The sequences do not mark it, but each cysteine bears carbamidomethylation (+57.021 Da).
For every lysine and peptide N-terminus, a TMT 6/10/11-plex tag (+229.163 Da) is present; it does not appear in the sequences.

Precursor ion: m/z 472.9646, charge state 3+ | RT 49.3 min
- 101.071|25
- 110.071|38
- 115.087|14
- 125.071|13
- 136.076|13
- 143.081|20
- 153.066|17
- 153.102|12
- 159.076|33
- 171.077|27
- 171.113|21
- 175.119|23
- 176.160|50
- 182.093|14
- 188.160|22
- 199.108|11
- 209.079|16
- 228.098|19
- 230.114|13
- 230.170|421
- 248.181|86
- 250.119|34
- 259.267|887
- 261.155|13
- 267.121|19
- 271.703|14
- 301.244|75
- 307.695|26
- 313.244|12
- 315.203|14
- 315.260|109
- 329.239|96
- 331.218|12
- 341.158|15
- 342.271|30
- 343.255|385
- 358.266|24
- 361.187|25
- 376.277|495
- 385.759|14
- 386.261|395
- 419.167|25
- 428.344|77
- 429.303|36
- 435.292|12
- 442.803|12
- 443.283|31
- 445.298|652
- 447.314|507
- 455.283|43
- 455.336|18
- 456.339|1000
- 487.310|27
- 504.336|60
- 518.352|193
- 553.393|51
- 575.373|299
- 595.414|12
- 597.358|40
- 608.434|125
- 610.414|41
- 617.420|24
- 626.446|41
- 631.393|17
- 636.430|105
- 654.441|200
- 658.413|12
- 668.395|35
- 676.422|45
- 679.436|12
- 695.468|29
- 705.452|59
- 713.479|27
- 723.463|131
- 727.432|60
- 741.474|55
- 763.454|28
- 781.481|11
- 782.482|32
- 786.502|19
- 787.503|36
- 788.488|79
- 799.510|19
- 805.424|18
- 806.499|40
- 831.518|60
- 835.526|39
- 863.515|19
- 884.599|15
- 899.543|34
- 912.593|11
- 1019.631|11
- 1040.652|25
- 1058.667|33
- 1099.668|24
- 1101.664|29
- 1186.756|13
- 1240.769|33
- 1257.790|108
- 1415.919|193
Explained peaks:
y1	376.277
y2	447.314
y3	518.352
y4	575.373
y5	676.422
y6	763.454
b1	343.255
b2	456.339
b3	553.393
b4	654.441
b5	741.474
b7	899.543
y1-H2O	358.266
y2-H2O	429.303
y5-H2O	658.413
b4-H2O	636.430
b5-H2O	723.463
a1	315.260
a2	428.344
a4	626.446
a5	713.479
AA-CO internal	115.087
AA internal	143.081
TG internal	159.076
PT-CO internal	171.113
PT internal	199.108
TGA internal	230.114
tag ion	230.170
Candidate: IIPTSTGAAK
Reliability: 0.99
Mods: only the fixed ones | Chemical formula: C58[13C]8H115N13[15N]2O18 | Mass error: -2.4 ppm | Matched intensity: 51% | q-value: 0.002 | Source protein: Glyceraldehyde-3-phosphate dehydrogenase 1 (gapA, P09124) | Protein positions: 205-214 | Specificity: one end was not made by the enzyme

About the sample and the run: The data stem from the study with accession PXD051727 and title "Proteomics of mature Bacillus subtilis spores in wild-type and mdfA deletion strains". The sample comes from Bacillus subtilis PY79. Digestion protease: trypsin. What were the spectra measured on? Orbitrap Fusion.